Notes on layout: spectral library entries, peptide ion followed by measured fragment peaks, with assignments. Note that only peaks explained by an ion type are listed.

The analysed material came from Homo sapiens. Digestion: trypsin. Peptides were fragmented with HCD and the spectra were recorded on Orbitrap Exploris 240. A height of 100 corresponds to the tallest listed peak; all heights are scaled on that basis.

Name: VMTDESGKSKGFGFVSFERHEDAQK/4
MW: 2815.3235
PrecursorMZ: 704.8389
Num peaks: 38
101.071 5 Q immonium
102.055 4 E immonium
104.053 17 M immonium
120.081 9 F immonium
129.102 46 y1-18
130.086 17 y1-17
147.113 18 y1
186.124 6 internal GK
189.087 6 internal TD-28
200.103 5 internal AQ
203.121 100 a2
205.099 6 internal MT-28
217.081 15 internal TD
231.116 32 b2
233.094 5 internal MT
245.077 5 internal DE
258.145 6 y2-17
346.123 7 internal TDE
346.208 28 y3
461.233 7 y4
623.792 10 y10^2+
700.340 5 prec-18^4+
700.584 7 prec-17^4+
700.835 5 prec-17^4+ isotope
727.335 7 y6
747.702 20 y20^3+
775.369 10 y13^2+
790.721 12 y21^3+
829.063 19 y22^3+
862.745 68 y23^3+
866.401 5 y7-17
877.418 21 y15^2+
906.427 25 y24^3+
941.462 8 y16^2+
976.469 6 y17-17^2+
984.979 18 y17^2+
1077.534 5 y19^2+
1246.567 6 y10
Conf.: 0.99

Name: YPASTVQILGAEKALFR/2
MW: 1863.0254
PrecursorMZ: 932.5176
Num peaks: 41
101.071 23 Q immonium
120.081 52 F immonium
136.075 65 Y immonium
141.102 19 internal PA-28
169.097 30 internal PA
175.119 43 y1
201.123 12 internal TV
228.134 14 internal VQ
233.128 33 a2
238.118 17 internal PAS-18
256.129 26 internal PAS
261.123 42 b2
322.187 12 y2
332.160 25 b3
357.178 10 internal PAST
419.189 15 b4
435.269 11 y3
456.245 17 internal PASTV
502.226 22 b5-18
506.310 16 y4
584.301 16 internal PASTVQ
591.310 16 a6
601.292 14 b6-18
619.306 13 b6
634.405 28 y5
747.365 19 b7
763.449 18 y6
766.937 13 y14^2+
834.481 19 y7
850.988 29 y16^2+
851.489 34 y16^2+ isotope
860.447 14 b8
891.503 99 y8
924.003 19 prec-17^2+
1004.587 100 y9
1117.670 51 y10
1245.728 60 y11
1344.802 24 y12
1445.856 16 y13
1532.869 14 y14
1603.911 13 y15
Conf.: 0.99